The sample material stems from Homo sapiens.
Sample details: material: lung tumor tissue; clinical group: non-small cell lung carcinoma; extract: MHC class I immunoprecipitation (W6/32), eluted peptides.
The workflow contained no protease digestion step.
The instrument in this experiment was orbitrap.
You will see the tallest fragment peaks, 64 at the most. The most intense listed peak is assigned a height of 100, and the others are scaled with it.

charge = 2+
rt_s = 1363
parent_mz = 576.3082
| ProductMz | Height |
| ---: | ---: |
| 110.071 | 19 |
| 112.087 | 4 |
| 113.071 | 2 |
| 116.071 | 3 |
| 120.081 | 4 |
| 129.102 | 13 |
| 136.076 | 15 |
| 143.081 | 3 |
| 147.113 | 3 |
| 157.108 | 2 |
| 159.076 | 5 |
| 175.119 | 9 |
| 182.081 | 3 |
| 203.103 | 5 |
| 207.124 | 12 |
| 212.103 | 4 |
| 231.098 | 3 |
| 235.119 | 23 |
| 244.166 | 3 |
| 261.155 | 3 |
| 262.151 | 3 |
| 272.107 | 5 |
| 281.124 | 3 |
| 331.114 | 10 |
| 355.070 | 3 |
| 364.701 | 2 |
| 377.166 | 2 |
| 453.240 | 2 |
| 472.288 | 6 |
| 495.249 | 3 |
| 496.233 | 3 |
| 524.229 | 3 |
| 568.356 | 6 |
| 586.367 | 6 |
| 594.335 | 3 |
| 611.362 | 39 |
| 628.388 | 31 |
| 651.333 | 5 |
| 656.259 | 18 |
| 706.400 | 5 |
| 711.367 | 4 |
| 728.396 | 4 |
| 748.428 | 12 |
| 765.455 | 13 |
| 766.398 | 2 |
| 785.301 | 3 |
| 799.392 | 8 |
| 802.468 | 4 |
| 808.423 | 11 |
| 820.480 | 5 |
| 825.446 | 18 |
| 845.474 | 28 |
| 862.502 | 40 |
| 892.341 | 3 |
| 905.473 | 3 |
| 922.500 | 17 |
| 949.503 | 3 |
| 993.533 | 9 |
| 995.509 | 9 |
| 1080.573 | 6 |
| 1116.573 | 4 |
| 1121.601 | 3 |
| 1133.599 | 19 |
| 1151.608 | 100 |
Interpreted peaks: 175.12: y1 +R; 262.15: y2 +S; 628.39: y5 +PLR; 765.46: y6 +H; 862.50: y7 +P; 993.53: y8 +M; 1080.57: y9 +S; 159.08: b2 +AS; 524.23: b5 +MPH; 157.11: y1-H2O; 611.36: y5-NH3; 748.43: y6-NH3; 845.47: y7-NH3; 272.11: b3-H2O; 496.23: a5; 1151.61: prec; 110.07: immonium H; 112.09: immonium R-NH3
Ranking:
1. ASMPHPLRSR [0.99]
Modifications: none; Molecular formula: C48H82N18O13S; Calculated monoisotopic mass: 1150.6029 Da; Precursor error: -1.0 ppm; Matched intensity: 53%; Protein: Protein Shroom4 (SHROOM4, Q9ULL8); Taxon: Homo sapiens; Precursor neutral mass: 1150.602 Da; Order not fixed by the main ion series: P6-R8